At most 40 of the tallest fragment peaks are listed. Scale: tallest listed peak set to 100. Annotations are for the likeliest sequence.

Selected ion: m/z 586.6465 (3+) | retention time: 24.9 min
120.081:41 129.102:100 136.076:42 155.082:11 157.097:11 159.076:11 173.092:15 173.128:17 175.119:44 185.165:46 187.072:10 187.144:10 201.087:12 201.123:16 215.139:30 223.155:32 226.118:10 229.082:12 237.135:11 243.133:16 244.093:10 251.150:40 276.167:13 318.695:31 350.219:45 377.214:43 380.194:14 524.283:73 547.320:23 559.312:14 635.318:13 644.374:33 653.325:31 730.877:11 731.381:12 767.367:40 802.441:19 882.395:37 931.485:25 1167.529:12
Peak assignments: y1 +R = 175.119 | y2 +T = 276.167 | y3 +T = 377.214 | y4 +F = 524.283 | y5 +E = 653.325 | y6 +N = 767.367 | y7 +D = 882.395 | y10 +DAV = 1167.529 | b3 +IVH = 350.219 | y5-18 = 635.318 | a2 = 185.165 | DA-28 internal = 159.076 | DA internal = 187.072 | HL-28 internal = 223.155 | VH internal = 237.135 | NE internal = 244.093 | HL internal = 251.150 | imm F = 120.081
Proposed sequence: IVHLKDAVDNEFTTR
Match probability: 99%
Modified residues: none
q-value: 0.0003
From protein: 40S ribosomal protein S4 (AA0117_g1946, A0A177E256)
Specificity: one end was not made by the enzyme
Order not shown by the fragments: I1-H3, L4-K5, D6-V8

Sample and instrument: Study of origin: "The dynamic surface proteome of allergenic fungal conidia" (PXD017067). Conditions of this sample: organism: Alternaria alternata; material: resting conidia. The proteins had been digested by trypsin. Data were collected on Q Exactive.